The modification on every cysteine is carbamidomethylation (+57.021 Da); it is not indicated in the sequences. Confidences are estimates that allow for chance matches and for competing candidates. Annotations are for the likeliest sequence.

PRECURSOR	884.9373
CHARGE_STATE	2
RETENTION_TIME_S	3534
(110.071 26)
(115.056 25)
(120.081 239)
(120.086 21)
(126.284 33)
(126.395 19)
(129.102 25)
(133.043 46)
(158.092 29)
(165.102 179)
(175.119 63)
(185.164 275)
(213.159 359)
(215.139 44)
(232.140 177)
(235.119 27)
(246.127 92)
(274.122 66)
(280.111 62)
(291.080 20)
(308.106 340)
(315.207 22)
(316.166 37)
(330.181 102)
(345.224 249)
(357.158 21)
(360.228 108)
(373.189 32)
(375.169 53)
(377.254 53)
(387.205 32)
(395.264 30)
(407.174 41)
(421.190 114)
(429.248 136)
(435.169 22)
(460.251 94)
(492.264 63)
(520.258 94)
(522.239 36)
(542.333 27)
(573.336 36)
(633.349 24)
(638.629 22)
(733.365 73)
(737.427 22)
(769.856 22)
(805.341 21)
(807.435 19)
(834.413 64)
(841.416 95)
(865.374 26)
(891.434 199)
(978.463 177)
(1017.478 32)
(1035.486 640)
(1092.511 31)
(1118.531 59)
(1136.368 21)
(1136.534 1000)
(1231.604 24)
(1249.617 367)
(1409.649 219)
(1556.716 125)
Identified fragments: {"175.119": "y1 +R", "232.140": "y2 +G", "345.224": "y3 +I", "460.251": "y4 +D", "573.336": "y5 +L", "733.365": "y6 +C", "834.413": "y7 +T", "891.434": "y8 +G", "978.463": "y9 +S", "1035.486": "y10 +G", "1136.534": "y11 +T", "1249.617": "y12 +I", "1409.649": "y13 +C", "1556.716": "y14 +F", "213.159": "b2 +LV", "360.228": "b3 +F", "520.258": "b4 +C", "158.092": "y1-17", "1017.478": "y10-18", "1118.531": "y11-18", "1231.604": "y12-18", "769.856": "y14-18^2", "185.164": "a2", "492.264": "a4", "215.139": "IT internal", "246.127": "CI-28 internal", "274.122": "CI internal", "280.111": "FC-28 internal", "308.106": "FC internal", "357.158": "CIT-18 internal", "375.169": "CIT internal", "407.174": "VFC internal", "421.190": "FCI internal", "522.239": "FCIT internal", "120.081": "imm F", "133.043": "imm C(cam)"}
Putative IDs:
1) LVFCITGSGTCLDIGR, confident, 99%
Elemental formula: C75H125N21O24S2
Calculated mass: 1767.8648 Da
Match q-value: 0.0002
Order taken from the database: L1-V2

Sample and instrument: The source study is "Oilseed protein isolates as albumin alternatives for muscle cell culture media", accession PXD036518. Conditions of this sample: organism: Glycine max; material: soybean protein isolate; extract: alkaline extraction, acid precipitation, soluble at pH 7.2, ultrafiltration 3 kDa. Proteolysis: trypsin. The fragmentation method was HCD, and the measurements were made on Orbitrap Exploris 480.